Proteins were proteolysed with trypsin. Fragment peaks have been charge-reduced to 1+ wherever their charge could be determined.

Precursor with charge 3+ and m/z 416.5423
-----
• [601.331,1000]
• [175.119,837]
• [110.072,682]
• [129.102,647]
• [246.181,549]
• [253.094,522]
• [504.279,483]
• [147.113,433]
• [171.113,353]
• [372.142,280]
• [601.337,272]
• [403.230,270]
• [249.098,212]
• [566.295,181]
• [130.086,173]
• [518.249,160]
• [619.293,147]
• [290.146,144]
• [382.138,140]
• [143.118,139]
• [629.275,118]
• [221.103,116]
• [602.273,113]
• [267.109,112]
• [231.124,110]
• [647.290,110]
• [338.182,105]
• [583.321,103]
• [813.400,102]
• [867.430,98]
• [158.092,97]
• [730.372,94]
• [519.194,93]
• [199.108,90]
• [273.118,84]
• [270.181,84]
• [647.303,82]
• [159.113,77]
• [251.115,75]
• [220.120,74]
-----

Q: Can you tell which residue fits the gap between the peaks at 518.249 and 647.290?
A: The spacing comes out at 129.041. That corresponds to glutamate (E), residue mass 129.043.

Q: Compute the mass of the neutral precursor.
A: Result 1246.605 Da; calc: (m/z − 1.00728) × 3.

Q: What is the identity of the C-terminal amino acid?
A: R, that is, arginine.

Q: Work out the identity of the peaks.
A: y(1) +R (175.119); y(2) +D (290.146); y(3) +I (403.230); y(4) +T (504.279); y(5) +P (601.331); y(6) +E (730.372); y(7) +H (867.430); b(4) (518.249); b(5) +E (647.290); y(1)-NH3 (158.092); y(2)-NH3 (273.118); y(5)-H2O (583.321); b(4)-NH3²⁺ (251.115); b(5)-H2O (629.275); a(5) (619.293); internal PT-CO (171.113); internal PT (199.108); internal HE-H2O (249.098); internal HD (253.094); internal HE (267.109); internal DHE (382.138); internal HDHE (519.194); immonium H (110.072)

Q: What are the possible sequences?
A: KHDHEPTIDR (confident)

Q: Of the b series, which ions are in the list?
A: b4 and b5.

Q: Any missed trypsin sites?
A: 1 in total, after K1.

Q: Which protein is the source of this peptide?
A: SFRICE_023336 (SFRICE_023336, A0A2H1WRD4, Spodoptera frugiperda), residues 152 to 161 (shared; other genes: 1).